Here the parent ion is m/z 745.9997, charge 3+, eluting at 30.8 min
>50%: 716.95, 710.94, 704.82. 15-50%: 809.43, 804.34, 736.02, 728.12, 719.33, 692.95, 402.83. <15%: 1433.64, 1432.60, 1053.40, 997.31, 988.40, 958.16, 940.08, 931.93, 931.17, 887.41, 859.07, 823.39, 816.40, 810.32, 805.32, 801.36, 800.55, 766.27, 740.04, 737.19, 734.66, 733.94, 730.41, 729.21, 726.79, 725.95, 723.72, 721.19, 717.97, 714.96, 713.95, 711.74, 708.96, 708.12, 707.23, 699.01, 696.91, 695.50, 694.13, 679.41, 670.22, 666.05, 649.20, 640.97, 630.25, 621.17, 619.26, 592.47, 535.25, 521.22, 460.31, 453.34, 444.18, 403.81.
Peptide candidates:
1. DKIYVFGDDYDTPDGSC[+57.0215]IR (confident)
Modified residues: carbamidomethylation on C17
Calculated monoisotopic mass: 2234.9790 Da
Share of listed intensity explained: 41%
Bond coverage: 8 of 18
Precursor neutral mass: 2234.977 Da
Order not fixed by the main ion series: D1-V5, Y10-D11, D14-G15, S16-R19
Ions assigned:
| m/z | ion |
|---|---|
| 535.25 | y4 |
| 707.23 | y6 |
| 804.34 | y7 |
| 402.83 | y7^2+ |
| 453.34 | y8^2+ |
| 592.47 | y10^2+ |
| 736.02 | y13^2+ |
| 809.43 | y14^2+ |
| 619.26 | b5 |
| 766.27 | b6 |
| 823.39 | b7 |
| 1053.40 | b9 |
| 1432.60 | b12 |
| 716.95 | b12^2+ |
| 887.41 | y8-H2O |
| 726.79 | y13-H2O^2+ |
| 740.04 | p-H2O^3+ |
| 708.12 | y6 iso1 |
| 805.32 | y7 iso1 |
| 1433.64 | b12 iso1 |

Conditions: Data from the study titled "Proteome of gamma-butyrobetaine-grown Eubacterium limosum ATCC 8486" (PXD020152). Derived from Eubacterium limosum. Sample conditions: strain: ATCC 8486; genome: CP019962.1; material: cells; treatment: gamma-butyrobetaine as growth substrate; dose: 50 mM; medium: defined anaerobic low salt medium. The protease used was trypsin. MS/MS acquired on Orbitrap Fusion. Fragment masses are of low resolution, good to about 0.5 m/z.